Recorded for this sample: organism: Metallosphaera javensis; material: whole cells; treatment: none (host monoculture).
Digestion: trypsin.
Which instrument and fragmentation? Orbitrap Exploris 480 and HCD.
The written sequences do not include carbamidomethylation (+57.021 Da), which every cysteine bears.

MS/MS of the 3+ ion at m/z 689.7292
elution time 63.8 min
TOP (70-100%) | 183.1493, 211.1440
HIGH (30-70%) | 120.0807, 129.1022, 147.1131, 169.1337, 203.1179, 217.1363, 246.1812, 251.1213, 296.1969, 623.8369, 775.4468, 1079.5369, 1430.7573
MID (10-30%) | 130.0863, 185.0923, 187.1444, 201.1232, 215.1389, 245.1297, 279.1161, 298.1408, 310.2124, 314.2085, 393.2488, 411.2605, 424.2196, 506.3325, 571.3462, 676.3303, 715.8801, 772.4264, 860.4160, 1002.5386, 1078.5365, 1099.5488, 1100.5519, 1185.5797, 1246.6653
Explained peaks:
* 147.11 = y1
* 246.18 = y2
* 571.35 = y5
* 1002.54 = y9
* 1246.67 = y11
* 623.84 = y11++
* 1430.76 = y13
* 715.88 = y13++
* 772.43 = y14++
* 211.14 = b2
* 310.21 = b3
* 411.26 = b4
* 129.10 = y1-H2O
* 130.09 = y1-NH3
* 393.25 = b4-H2O
* 506.33 = b5-H2O
* 183.15 = a2
* 185.09 = internal-PS
* 187.14 = internal-TI-CO
* 201.12 = internal-VT
* 215.14 = internal-TI
* 245.13 = internal-PF
* 296.20 = internal-LVT-H2O
* 314.21 = internal-LVT
* 676.33 = internal-PFSESK
* 120.08 = imm(F)
Match: PLVTIIPSPFSESKPIDVK [0.99]
Chemical formula: C97H159N21O28; Monoisotopic mass: 2066.1663 Da; Mass error: -0.3 ppm; Bonds covered: 10 of 18; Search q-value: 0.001; Measured neutral mass: 2066.166 Da